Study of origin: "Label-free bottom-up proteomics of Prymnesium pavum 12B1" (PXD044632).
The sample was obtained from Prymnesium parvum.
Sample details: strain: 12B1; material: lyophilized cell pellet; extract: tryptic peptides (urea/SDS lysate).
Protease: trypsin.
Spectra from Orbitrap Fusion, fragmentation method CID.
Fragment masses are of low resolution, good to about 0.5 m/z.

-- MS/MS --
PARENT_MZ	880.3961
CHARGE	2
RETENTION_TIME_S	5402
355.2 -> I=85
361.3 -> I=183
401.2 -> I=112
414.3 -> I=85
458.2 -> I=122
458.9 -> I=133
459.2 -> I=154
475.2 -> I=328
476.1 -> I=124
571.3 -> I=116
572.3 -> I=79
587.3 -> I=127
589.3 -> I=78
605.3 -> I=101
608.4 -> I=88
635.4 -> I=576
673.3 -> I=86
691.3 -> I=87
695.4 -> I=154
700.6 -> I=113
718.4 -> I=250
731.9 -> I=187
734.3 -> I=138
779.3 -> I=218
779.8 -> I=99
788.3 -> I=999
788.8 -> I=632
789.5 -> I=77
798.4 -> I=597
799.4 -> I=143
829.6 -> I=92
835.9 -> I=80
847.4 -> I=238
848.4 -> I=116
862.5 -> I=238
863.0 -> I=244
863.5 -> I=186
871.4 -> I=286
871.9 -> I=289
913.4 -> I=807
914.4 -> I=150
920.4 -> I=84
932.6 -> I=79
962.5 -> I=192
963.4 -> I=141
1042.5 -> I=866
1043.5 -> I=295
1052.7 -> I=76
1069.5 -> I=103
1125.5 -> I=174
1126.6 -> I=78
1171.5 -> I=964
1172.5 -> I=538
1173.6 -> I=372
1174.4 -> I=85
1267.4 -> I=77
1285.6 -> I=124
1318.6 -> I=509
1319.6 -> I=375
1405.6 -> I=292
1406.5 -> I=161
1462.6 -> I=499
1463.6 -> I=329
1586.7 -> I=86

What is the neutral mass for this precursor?
1758.778 Da, i.e. (m/z − 1.00728) × 2.

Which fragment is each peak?
361.3 (y3) | 475.2 (y4) | 635.4 (y5) | 798.4 (y6) | 913.4 (y7) | 1042.5 (y8) | 1171.5 (y9) | 1318.6 (y10) | 1405.6 (y11) | 1462.6 (y12) | 731.9 (y12 2+) | 788.3 (y13 2+) | 355.2 (b4) | 589.3 (b6) | 718.4 (b7) | 847.4 (b8) | 962.5 (b9) | 1125.5 (b10) | 1285.6 (b11) | 571.3 (b6-H2O) | 1267.4 (b11-H2O) | 414.3 (a5) | 871.4 (p-H2O 2+) | 476.1 (y4 iso1) | 799.4 (y6 iso1) | 848.4 (b8 iso1) | 914.4 (y7 iso1) | 963.4 (b9 iso1) | 1043.5 (y8 iso1) | 1126.6 (b10 iso1) | 1172.5 (y9 iso1) | 1319.6 (y10 iso1) | 1406.5 (y11 iso1) | 1463.6 (y12 iso1)

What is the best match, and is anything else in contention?
LAIGSFEEDYC(cam)NSVR
Estimated confidence: almost certain, 99%

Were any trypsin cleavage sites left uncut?
None were missed.

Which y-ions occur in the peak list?
y3, y4, y5, y6, y7, y8, y9, y10, y11, y12 and y13.